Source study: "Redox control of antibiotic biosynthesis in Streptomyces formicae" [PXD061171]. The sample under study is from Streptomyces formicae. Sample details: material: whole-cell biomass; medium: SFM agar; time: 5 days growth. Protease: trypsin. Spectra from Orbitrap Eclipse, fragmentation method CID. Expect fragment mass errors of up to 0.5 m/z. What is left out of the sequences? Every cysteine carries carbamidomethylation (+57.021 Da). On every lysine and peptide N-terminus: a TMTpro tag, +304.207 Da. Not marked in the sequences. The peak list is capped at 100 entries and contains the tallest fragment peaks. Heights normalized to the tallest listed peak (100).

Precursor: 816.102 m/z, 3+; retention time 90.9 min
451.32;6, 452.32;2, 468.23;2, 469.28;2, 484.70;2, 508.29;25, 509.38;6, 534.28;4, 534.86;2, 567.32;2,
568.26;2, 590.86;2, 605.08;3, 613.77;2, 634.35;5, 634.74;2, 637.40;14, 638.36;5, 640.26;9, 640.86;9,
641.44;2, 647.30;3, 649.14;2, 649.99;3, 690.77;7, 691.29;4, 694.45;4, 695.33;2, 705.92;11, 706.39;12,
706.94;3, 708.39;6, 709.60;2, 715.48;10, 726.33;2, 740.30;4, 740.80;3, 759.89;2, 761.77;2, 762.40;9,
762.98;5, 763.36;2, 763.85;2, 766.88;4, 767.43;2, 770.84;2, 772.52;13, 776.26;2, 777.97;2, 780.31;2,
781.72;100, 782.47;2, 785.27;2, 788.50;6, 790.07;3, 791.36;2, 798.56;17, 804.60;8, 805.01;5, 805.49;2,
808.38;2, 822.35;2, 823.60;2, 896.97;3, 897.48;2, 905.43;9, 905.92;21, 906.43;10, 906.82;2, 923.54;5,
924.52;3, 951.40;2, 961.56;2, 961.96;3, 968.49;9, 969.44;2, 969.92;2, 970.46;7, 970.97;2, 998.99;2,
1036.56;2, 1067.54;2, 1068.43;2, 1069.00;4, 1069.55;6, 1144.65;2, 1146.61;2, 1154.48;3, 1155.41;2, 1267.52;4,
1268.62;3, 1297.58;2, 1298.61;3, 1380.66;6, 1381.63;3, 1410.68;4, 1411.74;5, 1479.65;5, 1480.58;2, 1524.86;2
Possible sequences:
1. GTDFDLDASAILTNAEGK	99%
Modifications: only the fixed ones | Formula: C94[13C]14H174N22[15N]4O37 | Explained intensity: 26% | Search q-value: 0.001 | Peptide ends: one end was not made by the enzyme
Ion assignments: 451.32 y1; 452.32 y1 iso1; 508.29 y2; 509.38 y2 iso1; 637.40 y3; 638.36 y3 iso1; 640.26 b10-H2O++; 705.92 b11++; 708.39 y4; 762.40 b12++; 905.92 b15++; 906.43 y6-NH3; 923.54 y6; 924.52 y6 iso1; 1036.56 y7; 1297.58 b10; 1410.68 b11